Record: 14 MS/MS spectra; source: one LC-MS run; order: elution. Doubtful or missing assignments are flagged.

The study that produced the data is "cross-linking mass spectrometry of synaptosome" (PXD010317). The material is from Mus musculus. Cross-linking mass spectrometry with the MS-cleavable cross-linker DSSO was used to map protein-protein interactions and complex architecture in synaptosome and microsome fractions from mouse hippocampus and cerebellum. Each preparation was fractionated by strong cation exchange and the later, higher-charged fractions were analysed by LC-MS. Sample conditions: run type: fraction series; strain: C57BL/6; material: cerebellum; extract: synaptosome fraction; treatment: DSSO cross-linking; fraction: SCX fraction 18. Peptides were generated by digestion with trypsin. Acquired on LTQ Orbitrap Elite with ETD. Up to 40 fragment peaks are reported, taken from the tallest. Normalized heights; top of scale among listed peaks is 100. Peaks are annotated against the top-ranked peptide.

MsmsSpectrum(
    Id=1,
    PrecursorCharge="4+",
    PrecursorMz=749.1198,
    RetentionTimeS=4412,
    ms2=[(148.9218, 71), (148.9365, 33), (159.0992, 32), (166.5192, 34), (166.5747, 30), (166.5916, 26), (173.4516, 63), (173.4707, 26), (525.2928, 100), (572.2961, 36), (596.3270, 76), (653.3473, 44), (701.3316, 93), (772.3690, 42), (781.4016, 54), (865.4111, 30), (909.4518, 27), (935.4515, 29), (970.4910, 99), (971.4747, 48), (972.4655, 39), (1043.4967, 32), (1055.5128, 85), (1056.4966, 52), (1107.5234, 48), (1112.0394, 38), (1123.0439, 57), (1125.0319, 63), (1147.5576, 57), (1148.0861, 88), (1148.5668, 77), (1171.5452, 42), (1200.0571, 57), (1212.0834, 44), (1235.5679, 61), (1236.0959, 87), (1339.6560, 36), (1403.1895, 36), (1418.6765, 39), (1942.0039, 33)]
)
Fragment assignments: {"159.0992": "z1 +R", "525.2928": "z5", "596.3270": "z6 +A", "653.3473": "z7 +G", "781.4016": "z9 +AG", "909.4518": "z10 +Q", "970.4910": "z21^2", "1112.0394": "z23^2 +WP", "1147.5576": "z24^2 +A", "1212.0834": "z25^2 +E", "935.4515": "z28^3 +QRP", "572.2961": "c4", "701.3316": "c5 +E", "772.3690": "c6 +A", "1055.5128": "c8 +WP", "972.4655": "c17^2", "1043.4967": "c19^2 +AA", "1107.5234": "c20^2 +Q", "1171.5452": "c22^2 +AG", "1200.0571": "c23^2 +G", "1235.5679": "c24^2 +A", "1418.6765": "c28^2"}
Candidates, best first:
1. (ac)-MQRPEAWPRPHPGEGASAAQAGGAAPPTR, 90%

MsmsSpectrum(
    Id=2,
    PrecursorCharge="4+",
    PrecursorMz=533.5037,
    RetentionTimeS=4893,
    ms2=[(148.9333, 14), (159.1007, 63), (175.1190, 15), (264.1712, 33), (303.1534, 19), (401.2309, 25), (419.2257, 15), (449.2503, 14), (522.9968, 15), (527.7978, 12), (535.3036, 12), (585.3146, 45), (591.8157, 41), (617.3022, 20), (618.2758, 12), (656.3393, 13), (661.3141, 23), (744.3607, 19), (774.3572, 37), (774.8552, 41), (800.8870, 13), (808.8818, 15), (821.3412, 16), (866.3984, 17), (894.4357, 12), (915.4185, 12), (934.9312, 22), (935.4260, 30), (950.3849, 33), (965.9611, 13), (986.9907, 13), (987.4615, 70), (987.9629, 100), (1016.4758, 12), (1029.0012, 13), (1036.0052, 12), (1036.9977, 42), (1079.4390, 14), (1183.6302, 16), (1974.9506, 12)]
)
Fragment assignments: {"175.1190": "y1 +R", "159.1007": "z1 +R", "585.3146": "z5", "449.2503": "z8^2 +KPS", "591.8157": "z11^2 +EVG", "656.3393": "z12^2 +E", "800.8870": "z14^2 +EC(cam)", "866.3984": "z15^2 +M", "934.9312": "z16^2 +H", "264.1712": "c2 +VF", "401.2309": "c3 +H", "661.3141": "c5 +ME", "821.3412": "c6 +C(cam)", "950.3849": "c7 +E", "1079.4390": "c8 +E", "774.3572": "c13^2", "987.4615": "c17^2", "1183.6302": "z11+H", "774.8552": "c13^2 iso1", "935.4260": "z16^2 iso1", "987.9629": "c17^2 iso1"}
Candidates, best first:
1. VFHMEC(cam)EEVGKPSDPLTR, 99%

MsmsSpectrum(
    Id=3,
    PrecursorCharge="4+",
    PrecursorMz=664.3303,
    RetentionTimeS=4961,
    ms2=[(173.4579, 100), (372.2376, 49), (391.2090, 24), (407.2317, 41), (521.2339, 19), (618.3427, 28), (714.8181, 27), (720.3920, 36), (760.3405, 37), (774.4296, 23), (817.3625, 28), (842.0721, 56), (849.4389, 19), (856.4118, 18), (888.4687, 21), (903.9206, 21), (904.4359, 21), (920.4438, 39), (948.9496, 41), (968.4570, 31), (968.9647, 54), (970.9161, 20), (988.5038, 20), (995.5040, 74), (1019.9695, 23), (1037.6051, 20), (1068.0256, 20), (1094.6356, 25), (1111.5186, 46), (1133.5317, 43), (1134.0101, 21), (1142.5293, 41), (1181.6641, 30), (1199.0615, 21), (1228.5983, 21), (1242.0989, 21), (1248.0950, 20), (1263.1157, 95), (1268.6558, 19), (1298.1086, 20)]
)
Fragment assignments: {"372.2376": "z3 +LQK", "720.3920": "z6 +NPH", "849.4389": "z7 +E", "1068.0256": "z18^2", "842.0721": "z21^3 +YPE", "521.2339": "c4", "903.9206": "c15^2", "968.4570": "c16^2 +E", "1142.5293": "c19^2 +NPH", "1199.0615": "c20^2 +L", "1263.1157": "c21^2 +Q", "968.9647": "c16^2 iso1"}
Candidates, best first:
1. NYPESYPQLPRDETVENPHLQK, 90%

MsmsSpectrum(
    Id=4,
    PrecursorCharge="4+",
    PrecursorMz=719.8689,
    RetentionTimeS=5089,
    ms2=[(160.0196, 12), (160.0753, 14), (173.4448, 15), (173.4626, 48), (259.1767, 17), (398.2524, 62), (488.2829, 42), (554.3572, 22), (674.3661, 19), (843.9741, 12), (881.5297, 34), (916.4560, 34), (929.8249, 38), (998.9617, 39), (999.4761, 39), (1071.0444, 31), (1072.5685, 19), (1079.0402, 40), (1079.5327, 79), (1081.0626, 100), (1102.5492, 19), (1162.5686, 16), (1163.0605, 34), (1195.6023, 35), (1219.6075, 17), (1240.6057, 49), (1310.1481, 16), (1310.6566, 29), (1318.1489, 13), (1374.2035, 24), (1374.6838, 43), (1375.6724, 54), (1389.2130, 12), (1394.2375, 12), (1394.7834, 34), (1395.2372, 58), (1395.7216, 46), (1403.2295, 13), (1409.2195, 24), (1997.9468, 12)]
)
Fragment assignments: {"398.2524": "z4", "554.3572": "z5 +R", "881.5297": "z8 +EVV", "1102.5492": "z20^2", "1195.6023": "z21^2 +W", "1310.1481": "z24^2 +AAS", "259.1767": "c2 +LQ", "488.2829": "c5 +AAS", "674.3661": "c6 +W", "998.9617": "c18^2", "1162.5686": "c21^2 +EVV", "1240.6057": "c22^2 +R", "1374.2035": "c25^2 +GPL", "916.4560": "c25^3", "1163.0605": "c21^2 iso1", "1310.6566": "z24^2 iso1"}
Candidates, best first:
1. LQAASWDPQSC(cam)PQERPAGEVVRGPLK, 90%

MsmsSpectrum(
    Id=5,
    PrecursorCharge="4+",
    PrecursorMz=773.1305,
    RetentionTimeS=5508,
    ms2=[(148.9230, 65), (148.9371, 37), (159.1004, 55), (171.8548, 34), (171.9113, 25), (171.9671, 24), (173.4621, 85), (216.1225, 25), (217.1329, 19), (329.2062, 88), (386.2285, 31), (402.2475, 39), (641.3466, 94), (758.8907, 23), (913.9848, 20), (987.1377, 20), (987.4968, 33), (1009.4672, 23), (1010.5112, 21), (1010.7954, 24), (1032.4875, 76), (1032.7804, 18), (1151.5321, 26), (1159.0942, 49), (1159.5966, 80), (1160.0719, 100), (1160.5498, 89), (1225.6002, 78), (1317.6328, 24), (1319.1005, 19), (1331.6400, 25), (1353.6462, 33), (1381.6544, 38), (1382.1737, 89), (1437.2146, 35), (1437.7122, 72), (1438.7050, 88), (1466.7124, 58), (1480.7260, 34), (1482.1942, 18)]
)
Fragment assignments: {"402.2475": "y4", "159.1004": "z1 +R", "216.1225": "z2 +G", "329.2062": "z3 +L", "386.2285": "z4 +G", "641.3466": "z7 +SPA", "758.8907": "z15^2", "913.9848": "z18^2 +RPG", "987.1377": "z30^3", "1009.4672": "c21^2", "1225.6002": "c24^2 +YLR", "1317.6328": "c26^2 +SP", "1381.6544": "c28^2 +AG", "1466.7124": "c30^2 +LG"}
Candidates, best first:
1. NSNNNNTATAMGGRPGSGDLAYLRSPAGLGR, 90%

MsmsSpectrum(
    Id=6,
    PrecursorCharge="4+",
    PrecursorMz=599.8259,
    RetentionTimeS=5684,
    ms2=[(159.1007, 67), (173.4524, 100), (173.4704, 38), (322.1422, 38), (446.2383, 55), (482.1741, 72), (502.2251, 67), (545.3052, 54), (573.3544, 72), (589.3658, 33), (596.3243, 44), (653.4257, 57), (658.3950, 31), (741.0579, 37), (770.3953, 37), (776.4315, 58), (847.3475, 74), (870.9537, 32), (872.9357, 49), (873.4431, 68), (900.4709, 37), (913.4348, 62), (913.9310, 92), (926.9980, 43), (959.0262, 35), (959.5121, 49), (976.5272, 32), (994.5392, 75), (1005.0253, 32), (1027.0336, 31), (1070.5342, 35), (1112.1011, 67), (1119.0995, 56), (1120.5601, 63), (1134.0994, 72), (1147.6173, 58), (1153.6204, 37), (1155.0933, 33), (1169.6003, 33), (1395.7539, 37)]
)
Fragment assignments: {"653.4257": "z6", "596.3243": "z12^2", "926.9980": "z18^2", "976.5272": "z19^2 +V", "446.2383": "c6", "545.3052": "c7 +V", "658.3950": "c8 +L", "872.9357": "c19^2", "1134.0994": "c24^2", "873.4431": "c19^2 iso1"}
Candidates, best first:
1. SGAGVGVLSGQLYATGGHDGPLVRK, 90%

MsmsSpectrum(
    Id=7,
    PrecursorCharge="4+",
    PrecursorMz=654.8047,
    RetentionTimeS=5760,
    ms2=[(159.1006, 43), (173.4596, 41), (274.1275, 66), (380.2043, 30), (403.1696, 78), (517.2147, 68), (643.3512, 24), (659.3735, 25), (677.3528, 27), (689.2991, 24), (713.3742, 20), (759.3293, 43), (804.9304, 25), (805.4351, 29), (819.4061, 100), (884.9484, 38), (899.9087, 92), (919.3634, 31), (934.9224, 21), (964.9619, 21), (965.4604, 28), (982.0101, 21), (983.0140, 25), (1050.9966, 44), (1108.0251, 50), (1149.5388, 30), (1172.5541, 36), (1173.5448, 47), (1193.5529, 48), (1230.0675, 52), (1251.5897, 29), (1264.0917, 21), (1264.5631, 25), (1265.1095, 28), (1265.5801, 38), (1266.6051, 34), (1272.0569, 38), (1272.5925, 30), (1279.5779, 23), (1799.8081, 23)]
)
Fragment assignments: {"159.1006": "z1 +R", "274.1275": "z2 +D", "403.1696": "z3 +E", "517.2147": "z4 +N", "689.2991": "z6 +AT", "899.9087": "z17^2", "659.3735": "c6", "819.4061": "c7 +C(cam)", "677.3528": "c13^2", "804.9304": "c16^2 +AAL", "884.9484": "c17^2 +C(cam)", "964.9619": "c18^2 +C(cam)", "1050.9966": "c20^2 +AT", "1108.0251": "c21^2 +N", "1172.5541": "c22^2 +E", "1230.0675": "c23^2 +D", "805.4351": "c16^2 iso1", "965.4604": "c18^2 iso1"}
Candidates, best first:
1. SESKPIC(cam)AIGHGVAALC(cam)C(cam)ATNEDR, 90%

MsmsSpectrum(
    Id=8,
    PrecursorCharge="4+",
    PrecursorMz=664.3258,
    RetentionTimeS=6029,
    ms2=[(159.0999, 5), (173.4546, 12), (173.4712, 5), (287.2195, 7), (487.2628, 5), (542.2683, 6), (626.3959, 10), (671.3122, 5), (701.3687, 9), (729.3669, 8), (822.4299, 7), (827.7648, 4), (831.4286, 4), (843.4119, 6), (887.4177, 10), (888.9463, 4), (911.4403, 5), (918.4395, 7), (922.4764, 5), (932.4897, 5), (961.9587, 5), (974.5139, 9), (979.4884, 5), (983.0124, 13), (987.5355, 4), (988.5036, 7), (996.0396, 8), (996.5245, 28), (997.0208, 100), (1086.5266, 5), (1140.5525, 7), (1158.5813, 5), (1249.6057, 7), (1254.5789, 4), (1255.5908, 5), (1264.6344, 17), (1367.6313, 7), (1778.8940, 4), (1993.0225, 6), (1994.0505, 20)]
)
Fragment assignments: {"159.0999": "z1 +R", "922.4764": "z8", "701.3687": "z12^2", "542.2683": "c5", "671.3122": "c6 +E", "1254.5789": "c11", "1255.5908": "c11 iso1"}
Candidates, best first:
1. (pyro)-QRGAEELPDEESRVHSTLLEYGR, 90%

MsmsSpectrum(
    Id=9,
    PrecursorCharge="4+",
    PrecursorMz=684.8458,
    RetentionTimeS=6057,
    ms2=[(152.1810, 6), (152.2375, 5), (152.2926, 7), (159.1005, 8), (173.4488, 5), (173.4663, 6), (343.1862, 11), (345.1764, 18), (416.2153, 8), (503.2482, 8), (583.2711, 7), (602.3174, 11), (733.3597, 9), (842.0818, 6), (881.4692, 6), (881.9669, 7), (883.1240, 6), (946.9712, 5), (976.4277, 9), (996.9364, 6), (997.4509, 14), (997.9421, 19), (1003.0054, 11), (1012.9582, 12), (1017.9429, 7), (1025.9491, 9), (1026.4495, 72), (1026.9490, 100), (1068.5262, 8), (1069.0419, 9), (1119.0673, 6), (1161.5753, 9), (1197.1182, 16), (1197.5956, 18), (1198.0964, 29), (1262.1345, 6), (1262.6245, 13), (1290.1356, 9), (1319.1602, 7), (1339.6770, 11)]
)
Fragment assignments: {"159.1005": "z1 +R", "343.1862": "z3 +SP", "881.4692": "z15^2", "1003.0054": "z17^2 +NE", "1068.5262": "z18^2 +M", "1161.5753": "z20^2 +SV", "1197.1182": "z21^2 +A", "345.1764": "c3 +TPE", "416.2153": "c4 +A", "503.2482": "c5 +S", "602.3174": "c6 +V", "733.3597": "c7 +M", "976.4277": "c9 +NE", "1198.0964": "c21^2", "1290.1356": "c23^2 +SP", "881.9669": "z15^2 iso1"}
Candidates, best first:
1. TPEASVMNEDPISNLC(cam)RPPLRSPR, 90%

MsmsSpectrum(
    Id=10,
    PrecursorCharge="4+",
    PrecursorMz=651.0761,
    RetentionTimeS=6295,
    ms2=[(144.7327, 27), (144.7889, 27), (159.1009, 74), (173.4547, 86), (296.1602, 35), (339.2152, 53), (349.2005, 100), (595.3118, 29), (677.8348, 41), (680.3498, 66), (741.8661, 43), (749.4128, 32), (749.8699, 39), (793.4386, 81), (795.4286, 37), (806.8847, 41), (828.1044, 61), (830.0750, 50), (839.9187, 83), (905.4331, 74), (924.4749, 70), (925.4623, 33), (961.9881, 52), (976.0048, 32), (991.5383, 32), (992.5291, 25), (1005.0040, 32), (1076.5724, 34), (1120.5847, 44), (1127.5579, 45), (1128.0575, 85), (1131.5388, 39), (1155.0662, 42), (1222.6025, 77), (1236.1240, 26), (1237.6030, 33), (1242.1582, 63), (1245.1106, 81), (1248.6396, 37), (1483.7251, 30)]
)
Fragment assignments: {"159.1009": "z1 +R", "296.1602": "z2 +H", "595.3118": "z5 +DIA", "795.4286": "z7 +LS", "924.4749": "z8 +E", "839.9187": "c14^2", "1222.6025": "c21^2"}
Candidates, best first:
1. M(ox)PC(cam)PYPALTTEQKKELSDIAHR, 60%

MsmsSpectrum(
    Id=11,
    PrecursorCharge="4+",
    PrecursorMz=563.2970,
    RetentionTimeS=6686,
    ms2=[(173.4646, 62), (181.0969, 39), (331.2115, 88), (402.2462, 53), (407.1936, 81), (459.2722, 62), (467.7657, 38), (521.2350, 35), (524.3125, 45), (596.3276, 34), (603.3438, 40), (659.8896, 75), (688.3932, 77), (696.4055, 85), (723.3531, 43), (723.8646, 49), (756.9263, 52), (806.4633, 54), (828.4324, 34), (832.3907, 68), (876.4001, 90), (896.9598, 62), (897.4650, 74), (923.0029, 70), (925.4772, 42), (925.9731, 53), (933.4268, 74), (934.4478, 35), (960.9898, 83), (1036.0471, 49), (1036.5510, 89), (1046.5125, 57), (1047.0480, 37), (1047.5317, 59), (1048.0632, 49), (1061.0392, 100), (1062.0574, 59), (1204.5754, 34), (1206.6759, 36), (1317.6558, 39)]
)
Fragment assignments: {"331.2115": "z3 +TVK", "402.2462": "z4 +A", "459.2722": "z5 +G", "596.3276": "z6 +H", "806.4633": "z8 +IP", "467.7657": "z9^2 +Q", "524.3125": "z10^2 +L", "603.3438": "z12^2 +AS", "659.8896": "z13^2 +L", "688.3932": "z14^2 +G", "756.9263": "z15^2 +H", "923.0029": "z18^2 +NFA", "1036.0471": "z20^2 +EP", "181.0969": "c1 +Y", "407.1936": "c3 +EP", "521.2350": "c4 +N", "876.4001": "c7 +FAH", "933.4268": "c8 +G", "1046.5125": "c9 +L", "1204.5754": "c11 +AS", "1317.6558": "c12 +L", "723.3531": "c13^2 +Q", "828.4324": "c15^2 +IP", "896.9598": "c16^2 +H", "925.4772": "c17^2 +G", "960.9898": "c18^2 +A", "1061.0392": "c20^2 +TV", "897.4650": "c16^2 iso1", "925.9731": "c17^2 iso1", "1036.5510": "z20^2 iso1"}
Candidates, best first:
1. YEPNFAHGLASLQIPHGATVK, 99%

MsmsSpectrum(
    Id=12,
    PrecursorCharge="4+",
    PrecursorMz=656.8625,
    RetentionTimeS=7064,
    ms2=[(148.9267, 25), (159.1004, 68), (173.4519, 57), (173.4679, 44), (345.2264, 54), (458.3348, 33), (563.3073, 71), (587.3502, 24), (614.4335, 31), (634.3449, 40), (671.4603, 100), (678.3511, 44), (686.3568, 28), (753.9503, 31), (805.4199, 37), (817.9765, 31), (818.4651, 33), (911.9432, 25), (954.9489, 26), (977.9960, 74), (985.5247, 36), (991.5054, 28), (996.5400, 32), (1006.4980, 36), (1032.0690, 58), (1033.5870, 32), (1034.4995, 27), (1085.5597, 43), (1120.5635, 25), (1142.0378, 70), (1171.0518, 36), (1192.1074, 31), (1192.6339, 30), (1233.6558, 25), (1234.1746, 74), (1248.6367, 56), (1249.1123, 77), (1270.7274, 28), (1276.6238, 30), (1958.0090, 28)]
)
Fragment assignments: {"159.1004": "z1 +R", "563.3073": "z4 +QIY", "634.3449": "z5 +A", "991.5054": "z8 +EVE", "678.3511": "z11^2 +HVQ", "977.9960": "z16^2", "1006.4980": "z17^2 +G", "458.3348": "c4", "614.4335": "c5 +R", "671.4603": "c6 +G", "753.9503": "c13^2", "817.9765": "c14^2 +Q", "996.5400": "c17^2 +EVE", "1032.0690": "c18^2 +A", "1234.1746": "c21^2 +QIY", "1120.5635": "z9+H"}
Candidates, best first:
1. ILLTRGEPPLYHVQEVEAQIYR, 90%

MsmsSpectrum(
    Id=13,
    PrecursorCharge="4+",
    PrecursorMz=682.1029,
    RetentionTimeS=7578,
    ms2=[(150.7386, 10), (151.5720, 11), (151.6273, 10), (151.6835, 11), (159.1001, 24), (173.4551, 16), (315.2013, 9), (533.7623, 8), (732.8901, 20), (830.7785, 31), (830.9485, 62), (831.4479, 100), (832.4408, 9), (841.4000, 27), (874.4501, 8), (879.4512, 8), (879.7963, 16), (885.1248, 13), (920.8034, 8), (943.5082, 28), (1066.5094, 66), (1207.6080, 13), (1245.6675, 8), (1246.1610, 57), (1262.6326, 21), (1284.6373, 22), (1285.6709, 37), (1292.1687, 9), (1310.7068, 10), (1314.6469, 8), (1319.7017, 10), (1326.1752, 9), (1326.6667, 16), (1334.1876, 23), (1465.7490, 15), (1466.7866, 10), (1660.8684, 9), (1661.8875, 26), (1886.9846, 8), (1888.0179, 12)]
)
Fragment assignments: {"159.1001": "z1 +R", "315.2013": "z2 +R", "732.8901": "z14^2", "830.9485": "z16^2 +VP", "943.5082": "z18^2 +QP", "841.4000": "c7", "1066.5094": "c9 +QP", "533.7623": "c9^2", "1262.6326": "c11 +VP", "1661.8875": "z16+H", "831.4479": "z16^2 iso1"}
Candidates, best first:
1. EC(cam)PSRPPQPVPNSSSLLGSLFGSRR, 60%

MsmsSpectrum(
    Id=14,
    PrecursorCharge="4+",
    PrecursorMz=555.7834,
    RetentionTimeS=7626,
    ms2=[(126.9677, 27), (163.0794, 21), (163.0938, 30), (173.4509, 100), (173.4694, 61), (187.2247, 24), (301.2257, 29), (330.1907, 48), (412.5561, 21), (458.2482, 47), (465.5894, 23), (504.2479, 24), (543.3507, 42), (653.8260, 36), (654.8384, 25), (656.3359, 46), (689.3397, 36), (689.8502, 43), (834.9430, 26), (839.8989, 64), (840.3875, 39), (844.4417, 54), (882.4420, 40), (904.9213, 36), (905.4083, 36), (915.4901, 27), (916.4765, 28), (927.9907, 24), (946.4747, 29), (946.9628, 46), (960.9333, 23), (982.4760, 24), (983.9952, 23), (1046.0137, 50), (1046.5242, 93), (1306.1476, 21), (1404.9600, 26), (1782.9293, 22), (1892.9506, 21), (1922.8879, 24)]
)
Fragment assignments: {"330.1907": "z3 +AQK", "458.2482": "z4 +Q", "504.2479": "z9^2", "653.8260": "z11^2 +LW", "689.3397": "z12^2 +A", "839.8989": "z15^2 +DAD", "960.9333": "z17^2 +LE", "301.2257": "c3 +LGL", "543.3507": "c5 +LE", "844.4417": "c8 +DAD", "915.4901": "c9 +A", "882.4420": "c16^2", "946.4747": "c17^2 +Q", "1046.0137": "c19^2 +AQ", "1046.5242": "c19^2 iso1"}
Candidates, best first:
1. LGLLEDADALWTHSHSQAQK, 90%